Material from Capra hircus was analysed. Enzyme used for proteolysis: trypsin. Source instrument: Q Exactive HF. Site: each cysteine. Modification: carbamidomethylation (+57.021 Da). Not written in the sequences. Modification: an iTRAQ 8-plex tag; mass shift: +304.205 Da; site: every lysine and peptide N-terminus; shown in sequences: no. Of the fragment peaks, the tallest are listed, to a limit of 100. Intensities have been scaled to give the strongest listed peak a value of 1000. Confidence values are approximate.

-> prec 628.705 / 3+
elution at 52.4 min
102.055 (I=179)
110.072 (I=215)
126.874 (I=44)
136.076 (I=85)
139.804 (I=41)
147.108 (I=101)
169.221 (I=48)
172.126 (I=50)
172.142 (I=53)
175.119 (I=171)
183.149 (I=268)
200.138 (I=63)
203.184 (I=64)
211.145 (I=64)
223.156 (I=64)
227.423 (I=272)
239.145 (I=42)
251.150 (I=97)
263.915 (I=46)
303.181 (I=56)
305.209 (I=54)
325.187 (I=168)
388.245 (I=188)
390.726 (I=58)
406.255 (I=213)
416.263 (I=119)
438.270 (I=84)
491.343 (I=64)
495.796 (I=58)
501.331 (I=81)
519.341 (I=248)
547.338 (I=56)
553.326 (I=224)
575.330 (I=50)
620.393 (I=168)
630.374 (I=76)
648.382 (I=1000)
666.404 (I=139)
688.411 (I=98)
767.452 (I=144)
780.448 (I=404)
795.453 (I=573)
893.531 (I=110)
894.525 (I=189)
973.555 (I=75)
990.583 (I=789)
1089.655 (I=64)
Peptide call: TLEFVPINLHLQR - secure
Chemical formula: C80[13C]7H142N23[15N]O22; Monoisotopic mass: 1883.0936 Da; Bond coverage: 12 of 12; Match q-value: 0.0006; Observed mass: 1883.093 Da
Annotation: 175.119 (y1) | 303.181 (y2) | 416.263 (y3) | 553.326 (y4) | 666.404 (y5) | 780.448 (y6) | 390.726 (y6++) | 893.531 (y7) | 990.583 (y8) | 495.796 (y8++) | 1089.655 (y9) | 406.255 (b1) | 519.341 (b2) | 648.382 (b3) | 795.453 (b4) | 894.525 (b5) | 501.331 (b2-H2O) | 630.374 (b3-H2O) | 973.555 (b6-H2O) | 491.343 (a2) | 620.393 (a3) | 183.149 (int(PI-CO)) | 211.145 (int(PI)) | 223.156 (int(LH-CO)) | 251.150 (int(LH)) | 325.187 (int(PIN)) | 438.270 (int(PINL)) | 575.330 (int(PINLH)) | 688.411 (int(PINLHL)) | 102.055 (imm(E)) | 110.072 (imm(H))